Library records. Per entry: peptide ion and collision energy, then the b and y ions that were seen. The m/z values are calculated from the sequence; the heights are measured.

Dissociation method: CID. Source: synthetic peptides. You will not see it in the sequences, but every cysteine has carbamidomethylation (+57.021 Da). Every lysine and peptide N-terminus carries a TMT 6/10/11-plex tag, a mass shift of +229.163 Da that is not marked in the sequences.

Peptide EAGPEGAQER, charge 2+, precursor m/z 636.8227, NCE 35
304.162|2 = y2;
345.164|1 = y6^2+;
359.213|22 = b1;
393.691|2 = y7^2+;
422.201|3 = y8^2+;
430.250|14 = b2;
432.220|3 = y3;
457.720|2 = y9^2+;
487.271|17 = b3;
503.257|4 = y4;
560.279|100 = y5;
584.324|9 = b4;
689.321|1 = y6;
713.367|91 = b5;
770.388|10 = b6;
786.374|15 = y7;
841.425|16 = b7;
843.396|24 = y8;
914.433|30 = y9;
969.484|14 = b8;
1098.526|29 = b9

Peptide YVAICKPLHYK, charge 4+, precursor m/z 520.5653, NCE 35
270.173|1 = y2^2+;
376.276|24 = y1;
393.234|2 = b1;
415.269|3 = y6^3+;
443.771|14 = y5^2+;
492.302|9 = b2;
506.307|6 = y8^3+;
514.307|9 = b9^3+;
529.986|2 = y9^3+;
539.339|64 = y2;
563.339|24 = b3;
568.662|9 = b10^3+;
597.359|100 = b6^2+;
622.400|7 = y6^2+;
645.886|3 = b7^2+;
676.423|29 = b4;
702.428|87 = b8^2+;
758.957|2 = y8^2+;
770.957|6 = b9^2+;
789.482|2 = y4;
794.476|1 = y9^2+;
836.454|1 = b5;
886.535|4 = y5

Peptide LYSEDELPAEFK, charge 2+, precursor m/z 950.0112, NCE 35
343.254|12 = b1;
376.276|9 = y1;
506.318|12 = b2;
523.344|28 = y2;
593.350|6 = b3;
652.387|9 = y3;
653.840|2 = y9^2+;
722.392|15 = b4;
723.424|6 = y4;
820.477|100 = y5;
837.419|66 = b5;
933.561|22 = y6;
966.462|41 = b6;
1062.603|41 = y7;
1079.546|69 = b7;
1176.599|3 = b8;
1177.630|17 = y8;
1247.636|6 = b9;
1306.673|7 = y9;
1376.678|18 = b10;
1393.705|17 = y10;
1523.747|5 = b11;
1556.768|20 = y11

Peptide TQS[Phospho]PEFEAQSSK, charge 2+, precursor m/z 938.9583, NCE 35
331.218|4 = b1;
376.276|4 = y1;
459.276|5 = b2;
463.308|4 = y2;
550.340|7 = y3;
626.275|1 = b3;
678.398|4 = y4;
749.435|19 = y5;
852.370|9 = b5;
878.478|10 = y6;
999.439|4 = b6;
1025.547|15 = y7;
1128.481|7 = b7;
1154.589|1 = y8;
1199.518|3 = b8;
1251.642|100 = y9;
1327.577|4 = b9;
1418.640|2 = y10

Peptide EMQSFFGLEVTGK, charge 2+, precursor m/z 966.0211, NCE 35
359.213|26 = b1;
376.276|33 = y1;
433.297|48 = y2;
490.253|33 = b2;
534.345|55 = y3;
618.312|50 = b3;
633.413|57 = y4;
657.369|2 = y10^2+;
705.344|43 = b4;
762.456|52 = y5;
786.918|5 = y12^2+;
852.412|64 = b5;
875.540|31 = y6;
932.561|100 = y7;
999.481|57 = b6;
1056.502|45 = b7;
1079.630|86 = y8;
1169.586|43 = b8;
1226.698|40 = y9;
1298.629|69 = b9;
1313.730|57 = y10;
1397.697|36 = b10;
1441.789|17 = y11;
1498.745|19 = b11;
1555.766|12 = b12;
1572.829|26 = y12

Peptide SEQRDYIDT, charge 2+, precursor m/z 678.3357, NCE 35
317.202|2 = b1;
365.706|3 = b4^2+;
423.219|33 = b5^2+;
446.245|12 = b2;
504.751|4 = b6^2+;
561.293|8 = b7^2+;
574.303|3 = b3;
618.807|100 = b8^2+;
626.267|1 = y5;
845.431|2 = b5;
910.427|7 = y7;
1008.495|1 = b6